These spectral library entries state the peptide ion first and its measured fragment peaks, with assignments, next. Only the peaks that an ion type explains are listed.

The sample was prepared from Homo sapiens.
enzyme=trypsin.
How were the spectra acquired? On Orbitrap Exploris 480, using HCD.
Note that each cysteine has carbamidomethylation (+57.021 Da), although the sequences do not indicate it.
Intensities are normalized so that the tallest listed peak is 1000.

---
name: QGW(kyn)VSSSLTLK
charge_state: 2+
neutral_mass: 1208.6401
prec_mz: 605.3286
mass: [129.102, 130.086, 147.113, 168.077, 169.061, 186.087, 260.196, 358.151, 359.135, 361.244, 376.161, 458.202, 561.360, 596.322, 648.393, 735.425, 834.493, 1007.543, 1024.566, 1081.587]
RelativeIntensity: [133, 68, 165, 91, 137, 283, 97, 97, 322, 71, 211, 78, 79, 999, 280, 1000, 517, 89, 166, 117]
assignment: ["y1-H2O", "y1-NH3", "y1", "b2-H2O", "b2-NH3", "b2", "y2", "b3-H2O", "b3-NH3", "y3", "b3", "b4-NH3", "y5", "prec-H2O(2+)", "y6", "y7", "y8", "y9-NH3", "y9", "y10"]
How sure: fairly high

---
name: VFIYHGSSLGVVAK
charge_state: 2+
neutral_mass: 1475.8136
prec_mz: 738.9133
mass: [120.081, 136.076, 147.113, 218.150, 247.144, 477.772, 615.846, 817.475, 954.537, 1061.543, 1117.598, 1160.610]
RelativeIntensity: [387, 563, 541, 701, 1000, 498, 374, 942, 753, 676, 504, 510]
assignment: ["imm. F", "imm. Y", "y1", "y2", "b2", "y10(2+)", "y12(2+)", "y9", "y10", "b10", "y11", "b11"]
How sure: high